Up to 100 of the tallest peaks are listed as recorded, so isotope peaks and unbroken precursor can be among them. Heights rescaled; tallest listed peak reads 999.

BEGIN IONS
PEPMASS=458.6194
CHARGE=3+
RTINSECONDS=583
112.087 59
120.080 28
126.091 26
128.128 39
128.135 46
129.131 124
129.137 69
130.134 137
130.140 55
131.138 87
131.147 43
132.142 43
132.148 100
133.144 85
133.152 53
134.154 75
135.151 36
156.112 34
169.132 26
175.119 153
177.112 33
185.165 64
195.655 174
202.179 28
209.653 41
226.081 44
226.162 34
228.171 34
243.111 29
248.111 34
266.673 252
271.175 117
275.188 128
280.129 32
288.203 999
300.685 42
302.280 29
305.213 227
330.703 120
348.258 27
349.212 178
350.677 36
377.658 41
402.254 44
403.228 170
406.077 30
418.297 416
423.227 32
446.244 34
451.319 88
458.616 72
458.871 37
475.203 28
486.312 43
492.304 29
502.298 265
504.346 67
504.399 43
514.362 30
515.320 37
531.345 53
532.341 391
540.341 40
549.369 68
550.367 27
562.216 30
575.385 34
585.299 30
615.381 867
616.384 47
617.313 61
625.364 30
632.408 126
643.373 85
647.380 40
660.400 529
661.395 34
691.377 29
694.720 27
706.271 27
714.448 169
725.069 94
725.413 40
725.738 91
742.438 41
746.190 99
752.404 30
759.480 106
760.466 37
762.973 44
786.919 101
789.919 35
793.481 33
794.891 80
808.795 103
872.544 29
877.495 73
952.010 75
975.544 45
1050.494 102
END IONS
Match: (tmtpro)-LNQVLVDIR (prob. 99%)
Theoretical neutral mass: 1372.8363 Da | Mass error: +0.1 ppm | Share of listed intensity explained: 63% | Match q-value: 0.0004 | Protein match: Anillin (ANLN, Q9NQW6) | Stretches of unproven order: none
Peak annotations: 175.119 is y1 +R, 288.203 is y2 +I, 403.228 is y3 +D, 502.298 is y4 +V, 615.381 is y5 +L, 714.448 is y6 +V, 418.297 is b1 +(tmtpro)-L, 532.341 is b2 +N, 660.400 is b3 +Q, 872.544 is b5 +VL, 271.175 is y2-NH3, 349.212 is y6-NH3++, 515.320 is b2-NH3, 643.373 is b3-NH3, 742.438 is b4-NH3, 504.346 is a2, 632.408 is a3, 458.616 is precursor+++, 112.087 is imm. R-NH3, 305.213 is tag ion, 128.128 is reporter ion, 128.135 is reporter ion, 129.131 is reporter ion, 129.137 is reporter ion, 130.134 is reporter ion, 130.140 is reporter ion, 131.138 is reporter ion, 131.147 is reporter ion, 132.142 is reporter ion, 132.148 is reporter ion, 133.144 is reporter ion, 133.152 is reporter ion, 134.154 is reporter ion, 135.151 is reporter ion, 616.384 is y5 iso1

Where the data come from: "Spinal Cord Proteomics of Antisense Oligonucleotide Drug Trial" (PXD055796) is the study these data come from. Sample from Homo sapiens. The sample: run type: fraction series; material: spinal cord tissue; extract: high-pH reversed-phase peptide fraction; fraction: 05. Proteins were cut into peptides with trypsin. Fragmentation was carried out by HCD, with Orbitrap Astral as the instrument.